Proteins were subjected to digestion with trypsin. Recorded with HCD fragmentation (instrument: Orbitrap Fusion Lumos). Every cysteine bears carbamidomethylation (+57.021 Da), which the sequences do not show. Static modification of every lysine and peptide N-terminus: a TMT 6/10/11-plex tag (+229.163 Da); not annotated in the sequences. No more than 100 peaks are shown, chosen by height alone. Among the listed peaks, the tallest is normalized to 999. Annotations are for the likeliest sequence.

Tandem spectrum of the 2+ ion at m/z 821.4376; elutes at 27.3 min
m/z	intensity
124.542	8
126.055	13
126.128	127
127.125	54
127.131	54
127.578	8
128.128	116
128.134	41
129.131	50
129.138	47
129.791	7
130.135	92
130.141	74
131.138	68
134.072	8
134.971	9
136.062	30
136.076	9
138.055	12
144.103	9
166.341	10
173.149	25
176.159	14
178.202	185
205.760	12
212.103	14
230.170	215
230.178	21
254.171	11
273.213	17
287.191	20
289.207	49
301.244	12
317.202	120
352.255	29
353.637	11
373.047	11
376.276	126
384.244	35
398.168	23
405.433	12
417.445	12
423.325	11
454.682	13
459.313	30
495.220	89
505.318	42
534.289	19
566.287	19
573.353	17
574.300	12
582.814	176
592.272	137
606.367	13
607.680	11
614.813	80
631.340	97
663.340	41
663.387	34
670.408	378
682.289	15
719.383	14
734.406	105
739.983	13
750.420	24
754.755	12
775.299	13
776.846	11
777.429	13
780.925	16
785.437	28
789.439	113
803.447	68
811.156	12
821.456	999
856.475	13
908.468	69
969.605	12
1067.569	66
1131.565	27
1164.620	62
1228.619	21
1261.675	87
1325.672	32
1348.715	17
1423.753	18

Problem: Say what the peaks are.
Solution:
126.128,reporter
127.125,reporter
127.131,reporter
128.128,reporter
128.134,reporter
129.131,reporter
129.138,reporter
130.135,reporter
130.141,reporter
131.138,reporter
230.170,tag ion
289.207,a1
317.202,b1
376.276,y1
398.168,int PNAD
459.313,y2-CH4SO
495.220,int PPNAD
534.289,y8-CH4SO^2
566.287,y8^2
573.353,y3-CH4SO
582.814,y9-CH4SO^2
592.272,int PPPNAD
614.813,y9^2
631.340,y10-CH4SO^2
663.340,y10^2
670.408,y4-CH4SO
734.406,y4
785.437,y5-CH4SO
789.439,p-CH4SO^2
856.475,y6-CH4SO
908.468,b7
1067.569,y8-CH4SO
1131.565,y8
1164.620,y9-CH4SO
1228.619,y9
1261.675,y10-CH4SO
1325.672,y10

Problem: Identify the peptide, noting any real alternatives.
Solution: SPPPNADPNM(ox)K (probable, 95%)

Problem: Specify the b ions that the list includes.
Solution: b1 and b7.

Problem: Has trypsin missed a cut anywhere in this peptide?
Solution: None were missed.

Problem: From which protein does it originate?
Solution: Far upstream element-binding protein 1 (Fubp1, Q91WJ8), residues 411 to 421.